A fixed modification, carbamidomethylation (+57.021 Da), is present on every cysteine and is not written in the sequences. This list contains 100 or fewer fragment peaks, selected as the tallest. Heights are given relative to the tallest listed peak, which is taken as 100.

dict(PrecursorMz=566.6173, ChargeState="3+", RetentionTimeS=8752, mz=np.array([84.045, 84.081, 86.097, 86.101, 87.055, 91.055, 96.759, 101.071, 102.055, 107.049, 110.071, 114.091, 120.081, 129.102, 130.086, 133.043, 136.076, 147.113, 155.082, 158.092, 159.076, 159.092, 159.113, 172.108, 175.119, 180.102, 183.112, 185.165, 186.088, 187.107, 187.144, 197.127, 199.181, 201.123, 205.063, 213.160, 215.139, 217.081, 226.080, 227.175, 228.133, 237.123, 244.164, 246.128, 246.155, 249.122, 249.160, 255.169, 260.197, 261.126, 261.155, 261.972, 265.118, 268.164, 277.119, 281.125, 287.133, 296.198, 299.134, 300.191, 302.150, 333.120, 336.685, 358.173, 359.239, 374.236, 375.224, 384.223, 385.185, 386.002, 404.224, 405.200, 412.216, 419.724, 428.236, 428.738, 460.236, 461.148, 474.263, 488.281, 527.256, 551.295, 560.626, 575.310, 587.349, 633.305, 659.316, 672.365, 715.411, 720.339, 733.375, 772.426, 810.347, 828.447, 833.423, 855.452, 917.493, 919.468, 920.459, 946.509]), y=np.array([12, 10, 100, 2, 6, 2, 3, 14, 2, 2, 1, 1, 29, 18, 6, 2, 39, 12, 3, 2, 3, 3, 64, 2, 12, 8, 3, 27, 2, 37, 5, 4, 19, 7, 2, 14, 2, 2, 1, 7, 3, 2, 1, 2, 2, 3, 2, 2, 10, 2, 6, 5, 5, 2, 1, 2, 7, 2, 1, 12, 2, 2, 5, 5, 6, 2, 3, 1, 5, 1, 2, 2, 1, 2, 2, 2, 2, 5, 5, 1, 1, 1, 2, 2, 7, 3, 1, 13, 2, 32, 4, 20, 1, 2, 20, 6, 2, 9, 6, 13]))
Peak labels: 147.113: y(1) +K, 159.113: y(3)(2+) +AV, 215.139: b(2) +TL, 672.365: b(6), 129.102: y(1)-H2O, 130.086: y(1)-NH3, 300.191: y(3)-NH3, 197.127: b(2)-H2O, 920.459: b(8)-H2O, 187.144: a(2), 384.223: int. VNAV, 84.045: immonium E-H2O, 84.081: immonium K-NH3, 86.097: immonium L/I, 87.055: immonium N, 101.071: immonium Q, 102.055: immonium E, 110.071: immonium H
Candidate: TLEIQSHEDDVNAVK
Certainty: 35%
Alternatives: none close
Apparently also in the isolation window: VLM(ox)GQIDLAR/2 at m/z 566.31, with 175.119: y(1), 213.160: b(2), 246.155: y(2), 359.239: y(3), 474.263: y(4), 587.349: y(5), 715.411: y(6), 772.426: y(7), 919.468: y(8)

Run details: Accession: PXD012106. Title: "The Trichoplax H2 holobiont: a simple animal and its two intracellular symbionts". Sample origin: Trichoplax sp. H2. Sample conditions: material: whole animals. The enzyme used for digestion was trypsin. Spectra were recorded on Q Exactive using HCD fragmentation.